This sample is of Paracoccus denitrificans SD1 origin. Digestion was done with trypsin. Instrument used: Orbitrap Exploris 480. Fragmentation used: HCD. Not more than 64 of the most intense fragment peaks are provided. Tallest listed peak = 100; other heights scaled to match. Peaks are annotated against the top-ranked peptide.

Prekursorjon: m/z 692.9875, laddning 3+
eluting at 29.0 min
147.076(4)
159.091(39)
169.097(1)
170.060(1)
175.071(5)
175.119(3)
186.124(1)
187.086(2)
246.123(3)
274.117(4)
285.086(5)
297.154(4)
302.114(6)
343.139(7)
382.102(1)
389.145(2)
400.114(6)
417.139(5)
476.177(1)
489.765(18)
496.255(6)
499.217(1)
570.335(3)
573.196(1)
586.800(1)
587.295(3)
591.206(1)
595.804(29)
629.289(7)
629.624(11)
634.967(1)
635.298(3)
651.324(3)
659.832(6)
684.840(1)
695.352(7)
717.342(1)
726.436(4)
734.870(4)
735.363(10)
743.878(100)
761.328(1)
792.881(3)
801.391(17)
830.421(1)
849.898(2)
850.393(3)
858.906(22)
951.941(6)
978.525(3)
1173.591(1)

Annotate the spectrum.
{"y1+ +R": 175.119, "y5+": 570.335, "y6+ +R": 726.436, "y8+ +HD": 978.525, "y8++": 489.765, "y10++ +PD": 595.804, "y11++ +Q": 659.832, "y12++ +A": 695.352, "y13++ +P": 743.878, "y14++ +D": 801.391, "y15++ +D": 858.906, "y16++ +W": 951.941, "y16+++": 634.967, "b2+ +SS": 175.071, "b4+ +WD": 476.177, "b5+ +D": 591.206, "y10-H2O++": 586.800, "y10-NH3++": 587.295, "y11-NH3++": 651.324, "y13-H2O++": 734.870, "y13-NH3++": 735.363, "y14-NH3++": 792.881, "y15-H2O++": 849.898, "b3-H2O+": 343.139, "b5-H2O+": 573.196, "a2+": 147.076, "int(PA)": 169.097, "int(SW-CO)": 246.123, "int(SW)": 274.117, "int(PAQ)": 297.154, "int(WD)": 302.114, "int(SWD)": 389.145, "int(WDD)": 417.139, "imm. W": 159.091, "y15-H2O++ M+1": 850.393}

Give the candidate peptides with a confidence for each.
SSWDDPAQPDHDRPLNAR
Estimated confidence: very strong
Other candidates: none